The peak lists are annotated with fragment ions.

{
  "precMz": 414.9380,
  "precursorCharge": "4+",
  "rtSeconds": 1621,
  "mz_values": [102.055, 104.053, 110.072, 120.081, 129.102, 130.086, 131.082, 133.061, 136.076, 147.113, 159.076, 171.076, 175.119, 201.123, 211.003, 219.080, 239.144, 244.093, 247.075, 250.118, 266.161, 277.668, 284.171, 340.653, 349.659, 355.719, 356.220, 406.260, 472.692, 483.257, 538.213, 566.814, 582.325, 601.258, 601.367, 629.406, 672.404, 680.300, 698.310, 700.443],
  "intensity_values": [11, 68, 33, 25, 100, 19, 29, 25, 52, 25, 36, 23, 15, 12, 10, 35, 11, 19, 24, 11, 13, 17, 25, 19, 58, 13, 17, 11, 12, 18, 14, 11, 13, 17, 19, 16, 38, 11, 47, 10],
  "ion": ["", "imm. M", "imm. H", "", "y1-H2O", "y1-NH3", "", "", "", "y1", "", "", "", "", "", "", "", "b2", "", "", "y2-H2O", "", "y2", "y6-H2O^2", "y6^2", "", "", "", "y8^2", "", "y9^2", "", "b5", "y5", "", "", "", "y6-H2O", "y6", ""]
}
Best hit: DQKPLMDMPSDDHK
Estimated confidence: near certain, 99%
Mods: none; Molecular formula: C68H109N19O25S2; Theoretical neutral mass: 1655.7283 Da; Error: -3.3 ppm; Species: Bacillus subtilis; Observed mass: 1655.723 Da

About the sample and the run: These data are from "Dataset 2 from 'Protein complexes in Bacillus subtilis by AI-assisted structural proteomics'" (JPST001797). Organism(s): Bacillus subtilis subsp. subtilis str. 168. In-cell DSSO crosslinking, lysis, insoluble debris fraction, tryptic digestion, SCX enrichment/fractionation then peptide SEC; LC-MS/MS on Q Exactive HF with Ultimate 3000 UHPLC. Conditions of this sample: strain: 168; material: cell debris (insoluble fraction); treatment: in-cell crosslinking with DSSO; fraction: SCX 09. Proteolysis: trypsin. Which instrument? Q Exactive HF.